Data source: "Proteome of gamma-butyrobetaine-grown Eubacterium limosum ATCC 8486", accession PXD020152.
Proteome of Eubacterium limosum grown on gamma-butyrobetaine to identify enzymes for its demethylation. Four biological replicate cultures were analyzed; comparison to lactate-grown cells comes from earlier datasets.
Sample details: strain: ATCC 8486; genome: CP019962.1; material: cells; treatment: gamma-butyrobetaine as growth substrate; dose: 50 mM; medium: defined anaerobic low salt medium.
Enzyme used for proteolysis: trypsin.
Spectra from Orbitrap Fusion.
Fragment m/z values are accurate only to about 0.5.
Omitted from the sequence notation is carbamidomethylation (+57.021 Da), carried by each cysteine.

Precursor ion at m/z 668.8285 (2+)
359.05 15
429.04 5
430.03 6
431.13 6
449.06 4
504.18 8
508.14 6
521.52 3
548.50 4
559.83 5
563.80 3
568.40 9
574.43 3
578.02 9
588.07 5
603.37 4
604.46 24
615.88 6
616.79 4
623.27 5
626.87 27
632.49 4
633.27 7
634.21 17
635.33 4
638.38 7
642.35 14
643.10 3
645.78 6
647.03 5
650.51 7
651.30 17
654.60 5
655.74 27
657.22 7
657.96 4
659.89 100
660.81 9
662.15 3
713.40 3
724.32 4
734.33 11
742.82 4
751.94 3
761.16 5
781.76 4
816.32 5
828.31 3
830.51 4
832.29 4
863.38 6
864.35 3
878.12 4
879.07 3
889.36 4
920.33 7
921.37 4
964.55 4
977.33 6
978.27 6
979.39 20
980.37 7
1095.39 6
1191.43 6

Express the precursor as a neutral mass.
1335.642 Da, found by subtracting 1.00728 from the m/z and multiplying the difference by 2.

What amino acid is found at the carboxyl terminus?
Lysine, symbol K.

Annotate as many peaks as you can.
y4 = 504.18, y7 = 863.38, y8 = 964.55, y9 = 1095.39, b7-NH3 = 816.32, y6 or b6 = 734.33, precursor-H2O(2+) = 659.89, y7 iso1 = 864.35

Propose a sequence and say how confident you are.
QIMTEMVEVEK (confidence 99%)

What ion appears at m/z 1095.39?
At m/z 1095.39 the ion is y9, which denotes the last 9 residues (MTEMVEVEK), charge 1+.

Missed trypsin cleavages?
None.

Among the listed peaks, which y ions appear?
y4, y7, y8 and y9.

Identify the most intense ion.
m/z 659.89 corresponds to precursor-H2O(2+), i.e. the whole peptide after loss of water.